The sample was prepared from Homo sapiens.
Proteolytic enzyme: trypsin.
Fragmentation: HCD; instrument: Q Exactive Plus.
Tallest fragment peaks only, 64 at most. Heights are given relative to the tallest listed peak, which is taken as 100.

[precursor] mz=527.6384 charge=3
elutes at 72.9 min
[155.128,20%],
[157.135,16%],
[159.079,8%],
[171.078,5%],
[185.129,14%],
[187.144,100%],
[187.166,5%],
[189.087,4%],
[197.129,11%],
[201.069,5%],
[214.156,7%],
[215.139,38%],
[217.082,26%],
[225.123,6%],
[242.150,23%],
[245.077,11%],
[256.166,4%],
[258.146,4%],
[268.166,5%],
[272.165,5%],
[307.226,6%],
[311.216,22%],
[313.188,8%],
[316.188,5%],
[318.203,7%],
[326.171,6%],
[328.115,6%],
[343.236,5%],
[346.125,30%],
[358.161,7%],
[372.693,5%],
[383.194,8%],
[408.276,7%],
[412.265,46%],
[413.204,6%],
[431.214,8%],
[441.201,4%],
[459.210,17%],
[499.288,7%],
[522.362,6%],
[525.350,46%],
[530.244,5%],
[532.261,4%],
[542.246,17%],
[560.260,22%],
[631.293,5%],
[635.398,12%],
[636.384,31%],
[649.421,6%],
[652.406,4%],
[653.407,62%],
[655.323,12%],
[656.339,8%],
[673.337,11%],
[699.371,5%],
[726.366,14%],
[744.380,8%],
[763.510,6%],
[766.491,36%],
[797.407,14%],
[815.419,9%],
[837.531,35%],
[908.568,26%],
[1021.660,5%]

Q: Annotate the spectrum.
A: 155.128 y1, 157.135 internal-LA-CO, 185.129 internal-LA, 187.144 a2, 189.087 internal-TD-CO, 197.129 b2-H2O, 214.156 internal-LQ-CO, 215.139 b2, 217.082 internal-TD, 242.150 internal-LQ, 245.077 internal-DE, 256.166 internal-LAA, 258.146 internal-TGV, 311.216 y3, 313.188 internal-ALQ, 316.188 b3, 318.203 y6-H2O 2+, 328.115 internal-TDE-H2O, 346.125 internal-TDE, 358.161 internal-DEL, 412.265 y4, 413.204 b4-H2O, 431.214 b4, 459.210 internal-LTDE, 525.350 y5, 532.261 a5, 542.246 b5-H2O, 560.260 b5, 635.398 y6-H2O, 636.384 y6-NH3, 653.407 y6, 655.323 b6-H2O, 673.337 b6, 726.366 b7-H2O, 744.380 b7, 766.491 y7, 797.407 b8-H2O, 815.419 b8, 837.531 y8, 908.568 y9, 1021.660 y10

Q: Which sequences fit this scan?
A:
1) TLTDELAALQITGVK[+8.0142], 99%

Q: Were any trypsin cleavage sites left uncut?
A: No missed cleavages.

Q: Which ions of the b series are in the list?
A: b2, b3, b4, b5, b6, b7 and b8.

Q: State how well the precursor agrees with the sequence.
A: The computed m/z is 527.6377; the error is therefore +1.3 ppm.